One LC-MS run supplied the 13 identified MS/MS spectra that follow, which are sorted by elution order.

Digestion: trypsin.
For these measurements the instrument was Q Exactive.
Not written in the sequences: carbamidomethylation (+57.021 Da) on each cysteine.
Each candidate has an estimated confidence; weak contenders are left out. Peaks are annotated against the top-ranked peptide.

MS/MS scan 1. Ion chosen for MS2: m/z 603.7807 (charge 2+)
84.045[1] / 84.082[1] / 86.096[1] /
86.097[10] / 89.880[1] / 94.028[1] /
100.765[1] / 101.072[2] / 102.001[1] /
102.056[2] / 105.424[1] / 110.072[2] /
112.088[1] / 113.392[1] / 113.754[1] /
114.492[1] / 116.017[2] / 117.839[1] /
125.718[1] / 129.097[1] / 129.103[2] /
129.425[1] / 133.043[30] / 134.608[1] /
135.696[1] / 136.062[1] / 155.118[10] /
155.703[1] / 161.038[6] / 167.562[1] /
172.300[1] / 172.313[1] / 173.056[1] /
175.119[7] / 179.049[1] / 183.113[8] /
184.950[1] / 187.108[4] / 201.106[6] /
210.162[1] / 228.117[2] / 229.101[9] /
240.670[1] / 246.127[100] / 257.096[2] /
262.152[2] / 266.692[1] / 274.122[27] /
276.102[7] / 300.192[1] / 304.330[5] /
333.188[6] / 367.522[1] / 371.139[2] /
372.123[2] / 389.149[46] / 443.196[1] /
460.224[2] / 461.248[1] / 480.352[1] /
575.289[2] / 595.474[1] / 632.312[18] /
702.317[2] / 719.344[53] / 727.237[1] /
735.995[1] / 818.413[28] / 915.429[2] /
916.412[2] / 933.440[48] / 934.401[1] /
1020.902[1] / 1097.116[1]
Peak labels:
y1 +R 175.119
y2 +S 262.152
y3 +A 333.188
y4 +Q 461.248
y5 +N 575.289
y6 +G 632.312
y7 +S 719.344
y8 +V 818.413
y9 +D 933.440
b2 +CL 274.122
b3 +D 389.149
y7-NH3 702.317
y9-H2O 915.429
y9-NH3 916.412
b3-H2O 371.139
a1 133.043
a2 246.127
internal VS 187.108
immonium Q-NH3 84.045
immonium L/I 86.096
immonium Q 101.072
immonium R-NH3 112.088
Hits: {"CLDVSGNQASR": 0.99}
Modified residues: only the fixed ones | Share of listed intensity explained: 76%

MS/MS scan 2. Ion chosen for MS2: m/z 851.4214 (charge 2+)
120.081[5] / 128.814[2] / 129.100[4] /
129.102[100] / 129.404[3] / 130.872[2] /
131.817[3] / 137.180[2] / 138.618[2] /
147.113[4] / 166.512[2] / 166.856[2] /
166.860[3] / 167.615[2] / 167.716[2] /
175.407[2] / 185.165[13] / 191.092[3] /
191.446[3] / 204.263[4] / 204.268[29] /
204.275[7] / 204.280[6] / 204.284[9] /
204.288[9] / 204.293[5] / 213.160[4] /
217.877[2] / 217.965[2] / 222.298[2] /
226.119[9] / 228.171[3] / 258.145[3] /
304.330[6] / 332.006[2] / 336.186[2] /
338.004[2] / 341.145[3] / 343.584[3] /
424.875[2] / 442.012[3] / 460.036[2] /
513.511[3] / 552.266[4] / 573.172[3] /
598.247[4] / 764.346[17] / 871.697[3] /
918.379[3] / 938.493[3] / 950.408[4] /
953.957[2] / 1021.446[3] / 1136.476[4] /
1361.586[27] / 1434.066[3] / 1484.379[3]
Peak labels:
y1 +K 147.113
y4 +EFE 552.266
y6 +PD 764.346
y8 +GE 950.408
y9 +A 1021.446
y10 +D 1136.476
y12 +PQ 1361.586
b2 +IV 213.160
b9 938.493
y1-H2O 129.102
y2-H2O 258.145
a2 185.165
internal PQD 341.145
internal PQDAGE 598.247
immonium F 120.081
Hits: {"IVKPQDAGEPDEFEK": 0.99}
Modified residues: none | Share of listed intensity explained: 54%

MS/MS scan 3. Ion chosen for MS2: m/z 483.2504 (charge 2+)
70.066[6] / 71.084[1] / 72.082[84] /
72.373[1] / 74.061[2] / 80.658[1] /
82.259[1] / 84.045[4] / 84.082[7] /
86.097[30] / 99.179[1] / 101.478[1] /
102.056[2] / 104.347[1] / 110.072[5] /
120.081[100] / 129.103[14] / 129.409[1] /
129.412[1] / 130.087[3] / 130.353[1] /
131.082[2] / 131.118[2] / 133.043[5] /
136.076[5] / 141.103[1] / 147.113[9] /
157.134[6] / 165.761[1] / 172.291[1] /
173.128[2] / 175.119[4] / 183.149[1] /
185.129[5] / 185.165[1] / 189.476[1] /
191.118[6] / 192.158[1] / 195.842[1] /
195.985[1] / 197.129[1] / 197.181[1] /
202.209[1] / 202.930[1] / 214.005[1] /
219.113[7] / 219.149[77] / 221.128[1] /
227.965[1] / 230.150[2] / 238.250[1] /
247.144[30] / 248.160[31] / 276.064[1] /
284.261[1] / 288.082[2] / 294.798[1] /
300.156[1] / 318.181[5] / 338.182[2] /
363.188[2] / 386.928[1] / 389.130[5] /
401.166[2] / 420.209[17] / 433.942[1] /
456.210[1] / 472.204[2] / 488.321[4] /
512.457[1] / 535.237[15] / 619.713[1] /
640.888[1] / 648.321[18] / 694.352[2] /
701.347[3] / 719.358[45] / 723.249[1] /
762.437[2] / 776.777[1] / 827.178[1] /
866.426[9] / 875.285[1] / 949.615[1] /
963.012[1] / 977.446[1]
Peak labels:
y1 +K 147.113
y2 +T 248.160
y3 +D 363.188
y4 +G 420.209
y5 +D 535.237
y6 +L 648.321
y7 +A 719.358
y8 +F 866.426
b2 +VF 247.144
b3 +A 318.181
y1-H2O 129.103
y1-NH3 130.087
y2-H2O 230.150
y7-H2O 701.347
a2 219.149
internal AL-CO 157.134
internal AL 185.129
internal FA-CO 191.118
internal FA 219.113
internal DGD 288.082
internal ALD 300.156
internal DGDT 389.130
internal LDGD 401.166
immonium V 72.082
immonium T 74.061
immonium K-NH3 84.082
immonium L/I 86.097
immonium F 120.081
Hits: {"VFALDGDTK": 0.99}
Modified residues: none | Share of listed intensity explained: 84%

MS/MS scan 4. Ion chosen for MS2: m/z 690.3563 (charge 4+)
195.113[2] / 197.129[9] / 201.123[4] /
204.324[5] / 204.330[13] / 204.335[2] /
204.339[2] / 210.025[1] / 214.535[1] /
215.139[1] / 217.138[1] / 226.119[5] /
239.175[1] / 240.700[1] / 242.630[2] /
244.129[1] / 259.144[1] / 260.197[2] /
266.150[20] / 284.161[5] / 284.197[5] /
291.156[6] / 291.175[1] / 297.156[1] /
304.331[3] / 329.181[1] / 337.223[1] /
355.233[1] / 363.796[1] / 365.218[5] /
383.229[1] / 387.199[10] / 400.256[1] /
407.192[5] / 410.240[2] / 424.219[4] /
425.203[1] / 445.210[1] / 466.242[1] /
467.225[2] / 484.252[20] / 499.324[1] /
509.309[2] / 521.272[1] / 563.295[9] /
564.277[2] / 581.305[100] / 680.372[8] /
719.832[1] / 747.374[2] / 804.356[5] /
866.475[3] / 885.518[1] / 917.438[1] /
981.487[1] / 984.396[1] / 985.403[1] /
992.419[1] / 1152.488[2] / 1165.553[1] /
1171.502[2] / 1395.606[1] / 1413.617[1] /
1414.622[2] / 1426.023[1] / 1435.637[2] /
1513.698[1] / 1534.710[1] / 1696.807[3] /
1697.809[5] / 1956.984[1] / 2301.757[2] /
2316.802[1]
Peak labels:
y3 +PDR 387.199
y4 +P 484.252
y4²⁺ 242.630
y5 +P 581.305
y5²⁺ 291.156
y6 +V 680.372
y8 +SV 866.475
b3 +ALV 284.197
b11 1165.553
b16 1696.807
y4-H2O 466.242
y4-NH3 467.225
y5-H2O 563.295
y5-NH3 564.277
b5-H2O 410.240
b6-H2O 509.309
b19-H2O²⁺ 981.487
internal PP 195.113
internal VP 197.129
internal VGS-H2O 226.119
internal VGS 244.129
internal SVP-H2O 266.150
internal SVP 284.161
internal SVPV 383.229
internal PPPD 407.192
b16 iso1 1697.809
Hits: {"ALVGSVSDYCLHHASVPVSVVPPPDR": 0.90}
Modified residues: only the fixed ones | Share of listed intensity explained: 72%

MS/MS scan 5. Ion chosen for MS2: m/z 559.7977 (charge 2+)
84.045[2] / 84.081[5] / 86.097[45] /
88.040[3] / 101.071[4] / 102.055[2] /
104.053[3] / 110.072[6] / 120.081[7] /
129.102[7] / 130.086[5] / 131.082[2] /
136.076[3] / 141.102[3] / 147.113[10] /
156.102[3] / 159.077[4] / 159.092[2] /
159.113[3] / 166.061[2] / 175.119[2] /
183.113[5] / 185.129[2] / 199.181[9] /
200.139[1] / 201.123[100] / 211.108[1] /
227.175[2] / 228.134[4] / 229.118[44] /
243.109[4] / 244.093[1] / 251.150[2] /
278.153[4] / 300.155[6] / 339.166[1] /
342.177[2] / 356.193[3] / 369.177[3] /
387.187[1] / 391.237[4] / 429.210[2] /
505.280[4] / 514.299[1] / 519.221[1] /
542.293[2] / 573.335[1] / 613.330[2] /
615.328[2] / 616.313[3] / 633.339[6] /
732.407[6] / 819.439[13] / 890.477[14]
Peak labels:
y1 +K 147.113
y2 +M 278.153
y3 +L 391.237
y4 +N 505.280
y5 +Q 633.339
y6 +V 732.407
y7 +S 819.439
y8 +A 890.477
b2 +DL 229.118
b3 +A 300.155
b4 +S 387.187
y1-H2O 129.102
y1-NH3 130.086
y5-NH3 616.313
b2-H2O 211.108
b4-H2O 369.177
a1 88.040
a2 201.123
internal AS-CO 131.082
internal AS 159.077
internal LA 185.129
internal VQ-CO 200.139
internal VQ 228.134
internal QN 243.109
internal VQN 342.177
internal QNL 356.193
internal SVQN 429.210
immonium Q-NH3 84.045
immonium K-NH3 84.081
immonium L/I 86.097
immonium Q 101.071
immonium M 104.053
Hits: {"DLASVQNLMK": 0.99}
Modified residues: none | Share of listed intensity explained: 83%

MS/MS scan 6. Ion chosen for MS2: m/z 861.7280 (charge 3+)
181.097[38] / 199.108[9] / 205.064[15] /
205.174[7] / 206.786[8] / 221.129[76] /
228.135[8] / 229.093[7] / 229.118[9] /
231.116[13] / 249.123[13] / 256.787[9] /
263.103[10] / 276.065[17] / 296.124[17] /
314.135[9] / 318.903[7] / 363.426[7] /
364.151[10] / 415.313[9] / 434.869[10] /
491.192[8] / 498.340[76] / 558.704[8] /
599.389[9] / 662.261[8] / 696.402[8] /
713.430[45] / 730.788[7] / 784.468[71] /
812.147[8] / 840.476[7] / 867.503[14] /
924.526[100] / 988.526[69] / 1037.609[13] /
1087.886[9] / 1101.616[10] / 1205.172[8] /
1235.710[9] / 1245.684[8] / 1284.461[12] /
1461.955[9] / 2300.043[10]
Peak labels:
y4 498.340
y5 +T 599.389
y6 +N 713.430
y7 +A 784.468
y9 +GM[Oxidation] 988.526
y10 +L 1101.616
b2 +TF 249.123
b3 +D 364.151
b11 1284.461
y6-NH3 696.402
y8-CH4SO 867.503
y9-CH4SO 924.526
y10-CH4SO 1037.609
y12-CH4SO 1235.710
b2-H2O 231.116
a2 221.129
internal PT-H2O 181.097
internal PT 199.108
internal GM[Oxidation] 205.064
internal NL 228.135
internal NN 229.093
internal FD 263.103
internal CD 276.065
internal DPT-H2O 296.124
internal DPT 314.135
Hits: {"TFDGSCNNLCDPTLGM[Oxidation]ANTPLIR": 0.90}
Modified residues: oxidation on M16 | Share of listed intensity explained: 81%

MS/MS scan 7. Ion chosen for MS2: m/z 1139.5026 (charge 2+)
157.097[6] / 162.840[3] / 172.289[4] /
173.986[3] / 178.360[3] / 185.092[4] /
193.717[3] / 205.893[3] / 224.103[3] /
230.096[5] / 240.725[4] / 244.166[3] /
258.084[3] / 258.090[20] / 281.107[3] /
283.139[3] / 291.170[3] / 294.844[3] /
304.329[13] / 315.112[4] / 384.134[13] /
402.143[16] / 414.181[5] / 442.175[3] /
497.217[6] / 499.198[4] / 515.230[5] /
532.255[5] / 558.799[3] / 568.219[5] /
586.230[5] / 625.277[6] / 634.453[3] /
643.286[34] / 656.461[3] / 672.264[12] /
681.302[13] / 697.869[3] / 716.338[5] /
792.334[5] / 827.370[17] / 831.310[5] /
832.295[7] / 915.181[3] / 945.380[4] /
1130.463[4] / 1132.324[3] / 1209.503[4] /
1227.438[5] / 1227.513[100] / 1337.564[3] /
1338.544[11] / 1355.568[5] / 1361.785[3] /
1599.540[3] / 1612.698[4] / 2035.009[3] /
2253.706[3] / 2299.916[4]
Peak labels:
y5 672.264
y6 +C 832.295
y7 +L 945.380
y9 +GQ 1130.463
y10 +P 1227.513
y11 +Q 1355.568
y14 +GSL 1612.698
y10-H2O 1209.503
y11-H2O 1337.564
y11-NH3 1338.544
b8-H2O 792.334
internal QPG 283.139
internal PCG 315.112
internal SPCG 402.143
internal PSPC 442.175
internal PSPCG 499.198
internal PCGSL 515.230
internal PSPCGS 586.230
internal PCGSLQ 643.286
Hits: {"[Gln->pyro-Glu]-QLPSPCGSLQPGQLCCDSYK": 0.90}
Modified residues: cyclisation to pyroglutamate on the N-terminus | Share of listed intensity explained: 53%

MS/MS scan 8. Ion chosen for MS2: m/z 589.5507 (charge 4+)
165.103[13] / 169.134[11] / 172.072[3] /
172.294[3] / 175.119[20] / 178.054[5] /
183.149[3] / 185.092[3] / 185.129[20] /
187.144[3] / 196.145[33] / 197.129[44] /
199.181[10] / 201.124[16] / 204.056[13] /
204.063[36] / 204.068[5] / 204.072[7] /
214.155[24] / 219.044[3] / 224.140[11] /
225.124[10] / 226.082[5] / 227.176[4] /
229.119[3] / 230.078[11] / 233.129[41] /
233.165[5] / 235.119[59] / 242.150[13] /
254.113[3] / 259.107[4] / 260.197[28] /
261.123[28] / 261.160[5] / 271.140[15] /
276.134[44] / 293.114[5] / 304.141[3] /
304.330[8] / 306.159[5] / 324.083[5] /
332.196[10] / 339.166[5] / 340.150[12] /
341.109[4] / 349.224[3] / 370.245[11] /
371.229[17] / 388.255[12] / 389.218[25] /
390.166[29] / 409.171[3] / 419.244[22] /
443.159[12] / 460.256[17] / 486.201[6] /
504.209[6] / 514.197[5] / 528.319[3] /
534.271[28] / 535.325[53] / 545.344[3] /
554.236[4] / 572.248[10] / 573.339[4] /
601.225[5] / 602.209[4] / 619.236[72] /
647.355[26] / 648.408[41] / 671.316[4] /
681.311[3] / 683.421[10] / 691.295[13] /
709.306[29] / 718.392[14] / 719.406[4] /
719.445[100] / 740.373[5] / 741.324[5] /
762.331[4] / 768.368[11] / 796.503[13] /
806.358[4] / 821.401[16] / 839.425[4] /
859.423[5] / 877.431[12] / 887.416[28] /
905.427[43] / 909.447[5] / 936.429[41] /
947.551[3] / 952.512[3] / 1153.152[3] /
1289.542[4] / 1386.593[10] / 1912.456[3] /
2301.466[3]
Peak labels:
y2 +LK 260.197
y3 +Q 388.255
y4 +F 535.325
y5 +L 648.408
y6 +A 719.445
y8 +DI 947.551
b2 +HP 235.119
b5 +SYS 572.248
b6 +H 709.306
b7 +P 806.358
b8 +V 905.427
b13²⁺ 762.331
y3-H2O 370.245
y3-NH3 371.229
b3-H2O 304.141
b5-H2O 554.236
b6-H2O 691.295
b8-H2O 887.416
a6 681.311
a8 877.431
internal ALF 332.196
internal LFQ 389.218
internal PYE 390.166
internal ALFQ 460.256
internal PYEN 504.209
internal PYEND 619.236
Hits: {"HPSYSHPVPYENDIALFQLK": 0.99}
Modified residues: none | Share of listed intensity explained: 44%

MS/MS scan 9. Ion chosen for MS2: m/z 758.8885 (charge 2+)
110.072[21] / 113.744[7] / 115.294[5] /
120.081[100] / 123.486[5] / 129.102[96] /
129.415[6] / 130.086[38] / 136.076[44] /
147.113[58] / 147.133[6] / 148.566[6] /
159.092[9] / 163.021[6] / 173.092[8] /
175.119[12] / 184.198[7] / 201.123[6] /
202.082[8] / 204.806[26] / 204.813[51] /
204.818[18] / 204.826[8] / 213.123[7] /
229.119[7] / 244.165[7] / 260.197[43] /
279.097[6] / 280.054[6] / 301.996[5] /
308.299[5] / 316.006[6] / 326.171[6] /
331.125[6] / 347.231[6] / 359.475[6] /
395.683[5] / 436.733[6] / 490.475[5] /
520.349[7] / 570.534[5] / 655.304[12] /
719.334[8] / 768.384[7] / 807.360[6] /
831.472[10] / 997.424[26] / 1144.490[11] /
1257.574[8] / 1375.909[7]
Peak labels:
y1 +K 147.113
y2 +I 260.197
y4 +FI 520.349
b6 719.334
b8 +YD 997.424
b9 +F 1144.490
b10 +I 1257.574
y1-H2O 129.102
y1-NH3 130.086
internal YD 279.097
immonium F 120.081
immonium Y 136.076
Hits: {"KGEEQFYDFIIK": 0.90}
Modified residues: none | Share of listed intensity explained: 56%

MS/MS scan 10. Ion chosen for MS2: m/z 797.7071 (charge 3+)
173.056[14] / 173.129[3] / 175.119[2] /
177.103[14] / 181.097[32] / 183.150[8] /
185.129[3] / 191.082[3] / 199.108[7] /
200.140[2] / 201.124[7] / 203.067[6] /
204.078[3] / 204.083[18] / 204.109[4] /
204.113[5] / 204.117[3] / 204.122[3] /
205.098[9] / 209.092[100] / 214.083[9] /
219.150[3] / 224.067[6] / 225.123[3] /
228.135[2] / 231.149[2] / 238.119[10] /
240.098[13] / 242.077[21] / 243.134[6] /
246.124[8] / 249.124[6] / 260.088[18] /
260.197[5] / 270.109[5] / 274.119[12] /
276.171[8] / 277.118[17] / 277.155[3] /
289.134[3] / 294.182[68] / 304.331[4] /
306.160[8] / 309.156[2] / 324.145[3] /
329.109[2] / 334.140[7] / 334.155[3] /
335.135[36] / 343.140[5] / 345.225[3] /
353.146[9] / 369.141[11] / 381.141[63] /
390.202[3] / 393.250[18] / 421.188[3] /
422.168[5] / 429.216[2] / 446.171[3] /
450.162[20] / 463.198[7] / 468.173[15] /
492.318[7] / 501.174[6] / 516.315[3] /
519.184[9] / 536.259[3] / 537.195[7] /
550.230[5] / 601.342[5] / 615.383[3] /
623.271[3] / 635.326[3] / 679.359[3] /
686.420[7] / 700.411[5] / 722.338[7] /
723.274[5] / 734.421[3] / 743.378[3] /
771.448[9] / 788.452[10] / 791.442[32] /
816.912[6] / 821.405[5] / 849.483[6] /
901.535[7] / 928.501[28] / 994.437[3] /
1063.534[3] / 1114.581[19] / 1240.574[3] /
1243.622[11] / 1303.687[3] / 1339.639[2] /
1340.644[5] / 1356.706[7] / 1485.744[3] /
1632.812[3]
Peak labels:
y2 +FK 294.182
y3 +V 393.250
y4 +V 492.318
y6 +NQ 734.421
y7 +G 791.442
y8 +H 928.501
y9 +W 1114.581
y10 +E 1243.622
y11 +L 1356.706
y12 +E 1485.744
y12²⁺ 743.378
y13 +F 1632.812
y13²⁺ 816.912
y18³⁺ 722.338
y2-H2O 276.171
y2-NH3 277.155
b2-H2O 209.092
b4-H2O 381.141
b5-H2O 468.173
a2 199.108
internal GD 173.056
internal QV-CO 200.140
internal DS 203.067
internal EL-H2O 225.123
internal QV 228.135
internal GDS-H2O 242.077
internal EL 243.134
internal SW-CO 246.124
internal FE-CO 249.124
internal GDS 260.088
internal PGD 270.109
internal SW 274.119
internal FE 277.118
internal WF-CO 306.160
internal WH 324.145
internal WF 334.155
internal FEL 390.202
internal SWF 421.188
internal LEW 429.216
internal WFE 463.198
internal SWFE 550.230
Hits: {"EPGDSSWFELEWHGNQVVFK": 0.99}
Modified residues: none | Share of listed intensity explained: 59%
Probably co-isolated: GFEVLYM[Oxidation]TEPIDEYAVQQLK (3+, m/z 797.06): b2 205.098, y2 260.197, b3 334.140, y4 516.315, y5 615.383, y6 686.420, y7 849.483, y11 1303.687

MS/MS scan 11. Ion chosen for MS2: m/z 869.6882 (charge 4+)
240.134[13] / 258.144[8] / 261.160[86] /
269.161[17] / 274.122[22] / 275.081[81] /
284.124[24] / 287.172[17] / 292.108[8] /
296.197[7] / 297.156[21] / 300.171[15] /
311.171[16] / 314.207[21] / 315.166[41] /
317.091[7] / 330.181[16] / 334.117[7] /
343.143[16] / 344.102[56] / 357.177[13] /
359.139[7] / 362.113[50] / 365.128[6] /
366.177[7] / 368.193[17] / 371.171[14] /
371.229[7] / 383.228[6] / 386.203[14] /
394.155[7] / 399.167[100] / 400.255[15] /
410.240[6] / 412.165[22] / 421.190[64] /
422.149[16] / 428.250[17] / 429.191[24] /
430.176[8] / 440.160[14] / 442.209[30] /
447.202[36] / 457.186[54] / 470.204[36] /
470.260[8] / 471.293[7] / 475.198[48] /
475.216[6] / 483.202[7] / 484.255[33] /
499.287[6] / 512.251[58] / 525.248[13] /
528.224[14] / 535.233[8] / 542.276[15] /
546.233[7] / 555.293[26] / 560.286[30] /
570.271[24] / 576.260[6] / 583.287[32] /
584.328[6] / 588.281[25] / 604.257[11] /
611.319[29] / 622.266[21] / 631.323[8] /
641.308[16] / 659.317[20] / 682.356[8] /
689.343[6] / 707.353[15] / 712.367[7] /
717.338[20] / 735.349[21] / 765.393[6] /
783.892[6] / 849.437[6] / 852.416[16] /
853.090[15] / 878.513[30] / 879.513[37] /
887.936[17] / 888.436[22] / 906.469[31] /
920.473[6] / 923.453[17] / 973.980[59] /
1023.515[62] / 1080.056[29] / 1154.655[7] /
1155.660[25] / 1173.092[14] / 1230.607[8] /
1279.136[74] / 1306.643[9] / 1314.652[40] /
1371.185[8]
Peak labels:
y6 712.367
y8 +PP 906.469
y14²⁺ 783.892
y15²⁺ +H 852.416
y16²⁺ +A 887.936
y17²⁺ +A 923.453
y18²⁺ +T 973.980
y19²⁺ +V 1023.515
y20²⁺ +I 1080.056
y21²⁺ +W 1173.092
y22²⁺ +D 1230.607
y23²⁺ +P 1279.136
y23³⁺ 853.090
y24²⁺ +A 1314.652
y25²⁺ +I 1371.185
b2 +FI 261.160
b3 +C 421.190
b5 +GG 535.233
b6 +S 622.266
b7 +L 735.349
b6-H2O 604.257
b7-H2O 717.338
a7 707.353
internal GSL-H2O 240.134
internal GSL 258.144
internal CGG 275.081
internal APD 284.124
internal SLI-H2O 296.197
internal SLI 314.207
internal GGSL 315.166
internal CGGS 362.113
internal GSLI 371.229
internal PDW 399.167
internal APDW 470.204
internal PDWI 512.251
internal PDWIV 611.319
y16²⁺ iso1 888.436
Hits: {"FICGGSLIAPDWIVTAAHCVASSRPPSSYSIR": 0.99}
Modified residues: only the fixed ones | Share of listed intensity explained: 52%

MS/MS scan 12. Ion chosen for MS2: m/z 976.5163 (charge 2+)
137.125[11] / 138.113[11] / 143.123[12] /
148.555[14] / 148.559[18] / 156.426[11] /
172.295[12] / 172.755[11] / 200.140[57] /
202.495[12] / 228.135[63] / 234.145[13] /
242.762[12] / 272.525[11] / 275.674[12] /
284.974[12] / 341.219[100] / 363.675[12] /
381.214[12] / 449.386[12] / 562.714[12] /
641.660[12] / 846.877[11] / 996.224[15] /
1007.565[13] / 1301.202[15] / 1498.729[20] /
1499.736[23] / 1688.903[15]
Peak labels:
y2 +SK 234.145
y3 +F 381.214
y13 1498.729
b2 +NL 228.135
b3 +L 341.219
a2 200.140
y13 iso1 1499.736
Hits: {"NLLLSTTEETIEQVFSK": 0.90}
Modified residues: none | Share of listed intensity explained: 51%

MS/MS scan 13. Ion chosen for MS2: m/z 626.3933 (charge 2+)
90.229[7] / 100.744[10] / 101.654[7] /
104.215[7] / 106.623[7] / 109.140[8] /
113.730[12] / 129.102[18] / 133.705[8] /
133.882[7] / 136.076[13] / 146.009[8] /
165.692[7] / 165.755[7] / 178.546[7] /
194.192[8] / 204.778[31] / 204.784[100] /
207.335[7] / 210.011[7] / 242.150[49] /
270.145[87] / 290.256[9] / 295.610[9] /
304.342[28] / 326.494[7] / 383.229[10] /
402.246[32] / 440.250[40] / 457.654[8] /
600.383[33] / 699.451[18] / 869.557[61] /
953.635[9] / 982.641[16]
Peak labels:
y4 402.246
y6 +VV 600.383
y7 +V 699.451
y9 +GI 869.557
y10 +I 982.641
b3 +[Acetyl]-AGV 270.145
b4 +I 383.229
b5 +G 440.250
a3 242.150
Hits: {"[Acetyl]-AGVIGIVVVGLGR": 0.99}
Modified residues: acetylation on the N-terminus | Share of listed intensity explained: 49%